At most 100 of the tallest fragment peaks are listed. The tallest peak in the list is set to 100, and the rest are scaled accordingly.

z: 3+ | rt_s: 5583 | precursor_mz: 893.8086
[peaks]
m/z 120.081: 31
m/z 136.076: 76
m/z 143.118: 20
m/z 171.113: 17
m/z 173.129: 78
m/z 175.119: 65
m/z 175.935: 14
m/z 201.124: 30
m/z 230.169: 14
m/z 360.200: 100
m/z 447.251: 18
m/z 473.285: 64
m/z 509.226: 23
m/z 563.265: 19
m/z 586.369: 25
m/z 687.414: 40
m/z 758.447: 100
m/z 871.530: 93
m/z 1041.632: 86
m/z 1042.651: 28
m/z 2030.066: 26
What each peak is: 175.119: y1; 360.200: y4; 473.285: y5; 586.369: y6; 687.414: y7; 758.447: y8; 871.530: y9; 1041.632: y11; 201.124: b2; 173.129: a2; 143.118: internal-LG-CO; 171.113: internal-LG; 136.076: immonium Y
Peptide: SLESGYIANINSM(+15.99)ELGILATLLGAGR
Certainty: 90%
Modified residues: oxidation on M13
Chemical formula: C116H195N31O39S
Calculated monoisotopic mass: 2678.3949 Da
Precursor mass error: +3.4 ppm
Bond coverage: 9 of 25
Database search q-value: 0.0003
Source protein: thymidine phosphorylase (FUT82_12420, A0AAE6IV10)
Residues: 340-365
Observed mass: 2678.404 Da
Order not shown by the fragments: S1-L2, E3-L15, G16-I17, G23-G25

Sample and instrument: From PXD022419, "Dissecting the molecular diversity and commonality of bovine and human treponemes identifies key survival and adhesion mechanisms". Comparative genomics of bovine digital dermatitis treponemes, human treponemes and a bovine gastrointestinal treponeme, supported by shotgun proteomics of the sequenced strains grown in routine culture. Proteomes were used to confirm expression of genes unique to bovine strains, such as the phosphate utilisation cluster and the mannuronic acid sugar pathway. Sample details: material: cell pellet. Digested with trypsin. MS instrument: Q Exactive.